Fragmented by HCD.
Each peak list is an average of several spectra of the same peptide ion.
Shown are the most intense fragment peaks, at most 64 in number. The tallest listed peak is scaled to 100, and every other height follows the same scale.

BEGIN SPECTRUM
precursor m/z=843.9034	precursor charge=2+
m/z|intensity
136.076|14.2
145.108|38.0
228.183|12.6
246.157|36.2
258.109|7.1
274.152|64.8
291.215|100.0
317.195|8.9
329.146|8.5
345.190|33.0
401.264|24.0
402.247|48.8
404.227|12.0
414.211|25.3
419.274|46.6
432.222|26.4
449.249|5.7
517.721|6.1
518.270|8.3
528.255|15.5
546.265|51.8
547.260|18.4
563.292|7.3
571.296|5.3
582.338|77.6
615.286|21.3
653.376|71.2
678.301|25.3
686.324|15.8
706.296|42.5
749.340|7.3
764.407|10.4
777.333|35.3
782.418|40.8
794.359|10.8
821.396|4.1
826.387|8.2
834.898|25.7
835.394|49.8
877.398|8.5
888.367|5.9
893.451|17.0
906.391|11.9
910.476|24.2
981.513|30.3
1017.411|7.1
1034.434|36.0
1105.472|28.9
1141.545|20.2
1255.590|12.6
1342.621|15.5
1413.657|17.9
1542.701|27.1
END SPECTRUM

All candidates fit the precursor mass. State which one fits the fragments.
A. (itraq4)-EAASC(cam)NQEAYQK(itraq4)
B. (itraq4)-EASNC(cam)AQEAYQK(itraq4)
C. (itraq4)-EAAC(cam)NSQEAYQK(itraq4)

It's B: (itraq4)-EASNC(cam)AQEAYQK(itraq4). b and y ions matched: 13 for A, 19 for B and 13 for C.

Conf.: 0.99
Explained peaks: imm(Y) (136.08) | tag ion (145.11) | a1 (246.16) | QE internal (258.11) | b1 (274.15) | y1 (291.22) | a2 (317.20) | AQE internal (329.15) | b2 (345.19) | y2-H2O (401.26) | y2-NH3 (402.25) | a3 (404.23) | b3-H2O (414.21) | y2 (419.27) | b3 (432.22) | a4 (518.27) | b4-H2O (528.26) | b4 (546.27) | b4 M+1 (547.26) | y3 (582.34) | y4 (653.38) | a5 (678.30) | b5 (706.30) | a6 (749.34) | y5-H2O (764.41) | b6 (777.33) | y5 (782.42) | precursor-H2O^2+ (834.90) | precursor-NH3^2+ (835.39) | b7-NH3 (888.37) | y6-NH3 (893.45) | y6 (910.48) | y7 (981.51) | b8-NH3 (1017.41) | b8 (1034.43) | b9 (1105.47) | y8 (1141.55) | y9 (1255.59) | y10 (1342.62) | y11 (1413.66)